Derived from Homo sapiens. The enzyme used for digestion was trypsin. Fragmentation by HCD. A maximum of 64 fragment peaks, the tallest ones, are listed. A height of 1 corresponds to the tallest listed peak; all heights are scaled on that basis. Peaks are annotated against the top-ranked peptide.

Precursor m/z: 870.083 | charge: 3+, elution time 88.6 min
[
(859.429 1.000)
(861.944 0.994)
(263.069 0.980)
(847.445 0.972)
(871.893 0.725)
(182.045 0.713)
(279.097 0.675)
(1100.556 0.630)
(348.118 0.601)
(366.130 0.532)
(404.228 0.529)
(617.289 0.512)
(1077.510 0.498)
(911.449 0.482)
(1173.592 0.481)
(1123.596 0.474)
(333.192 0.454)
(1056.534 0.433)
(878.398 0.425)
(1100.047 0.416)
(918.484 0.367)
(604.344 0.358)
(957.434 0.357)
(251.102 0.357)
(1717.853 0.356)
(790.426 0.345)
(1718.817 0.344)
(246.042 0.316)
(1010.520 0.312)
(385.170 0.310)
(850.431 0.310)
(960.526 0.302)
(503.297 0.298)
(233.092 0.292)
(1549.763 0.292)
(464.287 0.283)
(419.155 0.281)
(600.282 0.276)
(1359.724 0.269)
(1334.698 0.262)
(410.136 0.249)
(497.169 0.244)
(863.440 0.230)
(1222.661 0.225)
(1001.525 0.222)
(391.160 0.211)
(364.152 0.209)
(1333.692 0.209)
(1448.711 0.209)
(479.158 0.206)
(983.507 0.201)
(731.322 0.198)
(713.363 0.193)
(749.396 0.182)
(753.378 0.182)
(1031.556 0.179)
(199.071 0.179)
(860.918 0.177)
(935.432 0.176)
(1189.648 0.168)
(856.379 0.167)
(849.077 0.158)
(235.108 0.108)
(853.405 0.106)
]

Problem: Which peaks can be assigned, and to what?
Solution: 464.287 (y4), 753.378 (y7 +SSD), 911.449 (y9 +SA), 1010.520 (y10 +V), 1123.596 (y11 +I), 1222.661 (y12 +V), 1359.724 (y13 +H), 861.944 (y16^2+ +PEH), 918.484 (y17^2+ +I), 1056.534 (y19^2+ +FE), 1100.047 (y20^2+ +S), 1173.592 (y21^2+ +F), 263.069 (b2 +DM(ox)), 410.136 (b3 +F), 497.169 (b4 +S), 199.071 (b2-CH4SO), 479.158 (b4-H2O), 364.152 (internal SFE), 1100.556 (y20^2+ 13C)

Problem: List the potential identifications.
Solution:
1) DM(ox)FSFEIPEHHVIVSASSDGFIK: 0.99